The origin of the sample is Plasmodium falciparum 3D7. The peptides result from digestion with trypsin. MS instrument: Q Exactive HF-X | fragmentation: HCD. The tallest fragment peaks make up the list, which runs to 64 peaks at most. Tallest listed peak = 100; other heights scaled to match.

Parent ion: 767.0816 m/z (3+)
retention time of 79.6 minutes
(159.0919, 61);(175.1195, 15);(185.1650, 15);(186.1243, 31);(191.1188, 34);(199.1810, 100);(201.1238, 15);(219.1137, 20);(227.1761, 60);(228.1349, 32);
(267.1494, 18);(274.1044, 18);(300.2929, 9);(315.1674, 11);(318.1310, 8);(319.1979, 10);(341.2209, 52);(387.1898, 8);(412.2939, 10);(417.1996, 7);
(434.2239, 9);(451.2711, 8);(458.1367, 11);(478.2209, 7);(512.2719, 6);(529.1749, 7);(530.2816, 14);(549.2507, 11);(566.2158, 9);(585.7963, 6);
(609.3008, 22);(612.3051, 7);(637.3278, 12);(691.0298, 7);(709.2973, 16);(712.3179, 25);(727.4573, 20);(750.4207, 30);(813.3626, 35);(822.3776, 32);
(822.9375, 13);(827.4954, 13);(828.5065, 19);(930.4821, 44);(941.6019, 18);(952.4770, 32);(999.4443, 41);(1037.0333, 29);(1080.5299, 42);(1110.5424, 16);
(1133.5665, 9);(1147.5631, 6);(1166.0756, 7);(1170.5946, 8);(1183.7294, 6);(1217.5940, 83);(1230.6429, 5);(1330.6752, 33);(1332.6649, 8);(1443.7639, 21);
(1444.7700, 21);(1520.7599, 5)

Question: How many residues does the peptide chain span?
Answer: It has 20 residues.

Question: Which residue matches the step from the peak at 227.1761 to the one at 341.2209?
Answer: With a residue mass of 114.0429, asparagine (N) matches the gap of 114.0448.

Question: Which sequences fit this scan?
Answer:
1. ILNVTDTVLIHQSDIGEYLR [very strong]

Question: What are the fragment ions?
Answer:
- y1, 175.1195
- a2, 199.1810
- internal-VT, 201.1238
- b2, 227.1761
- internal-LN, 228.1349
- internal-NVT, 315.1674
- internal-TDT, 318.1310
- b3, 341.2209
- internal-VTDT, 417.1996
- y3, 451.2711
- y10(2+), 609.3008
- y5, 637.3278
- y6, 750.4207
- y16(2+), 930.4821
- y8, 952.4770
- y18(2+), 1037.0333
- y9, 1080.5299
- y10, 1217.5940
- y11, 1330.6752
- y12, 1443.7639
- y12 13C, 1444.7700

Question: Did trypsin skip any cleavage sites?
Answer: Zero missed sites.

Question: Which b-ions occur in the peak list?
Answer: b2 and b3.

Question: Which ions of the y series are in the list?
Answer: y1, y3, y5, y6, y8, y9, y10, y11, y12, y16 and y18.